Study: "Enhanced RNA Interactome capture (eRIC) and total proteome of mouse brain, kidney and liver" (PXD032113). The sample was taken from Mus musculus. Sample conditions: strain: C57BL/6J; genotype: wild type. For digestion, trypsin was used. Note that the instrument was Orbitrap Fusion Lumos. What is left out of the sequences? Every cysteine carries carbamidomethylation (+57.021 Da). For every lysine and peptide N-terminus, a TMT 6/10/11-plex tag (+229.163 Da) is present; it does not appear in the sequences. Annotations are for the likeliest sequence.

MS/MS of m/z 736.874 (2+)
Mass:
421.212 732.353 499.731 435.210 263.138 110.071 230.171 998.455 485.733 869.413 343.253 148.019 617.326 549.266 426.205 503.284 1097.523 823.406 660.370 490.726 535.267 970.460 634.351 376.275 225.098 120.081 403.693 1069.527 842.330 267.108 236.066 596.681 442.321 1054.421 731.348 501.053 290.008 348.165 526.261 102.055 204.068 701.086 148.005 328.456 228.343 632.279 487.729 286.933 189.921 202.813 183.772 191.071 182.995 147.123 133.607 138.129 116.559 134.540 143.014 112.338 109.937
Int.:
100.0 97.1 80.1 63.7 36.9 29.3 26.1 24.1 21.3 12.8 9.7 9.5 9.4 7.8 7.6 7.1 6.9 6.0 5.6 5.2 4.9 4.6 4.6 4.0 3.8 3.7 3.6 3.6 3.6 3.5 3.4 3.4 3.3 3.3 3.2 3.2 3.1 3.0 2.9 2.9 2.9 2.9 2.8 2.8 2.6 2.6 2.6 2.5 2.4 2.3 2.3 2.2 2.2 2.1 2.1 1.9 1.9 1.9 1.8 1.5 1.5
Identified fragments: b4 732.353 | b6++ 499.731 | b5++ 435.210 | y2 263.138 | H immonium 110.071 | whole tag 230.171 | b6 998.455 | y8++ 485.733 | b5 869.413 | b1 343.253 | b3 617.326 | b7++ 549.266 | b5-H2O++ 426.205 | b2 503.284 | b7 1097.523 | b6-H2O++ 490.726 | y8 970.460 | F immonium 120.081 | a7 1069.527 | int. HE 267.108 | E immonium 102.055
Top hit: LCNDHEVLPF
Reliability: 99%
Not ruled out: none in contention
PTMs: only the fixed ones
Monoisotopic mass: 1471.7332 Da
Explained intensity: 68%
Bond coverage: 8 of 9
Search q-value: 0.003
Protein's organism: Mus musculus
Precursor neutral mass: 1471.733 Da
Termini: one end was not made by the enzyme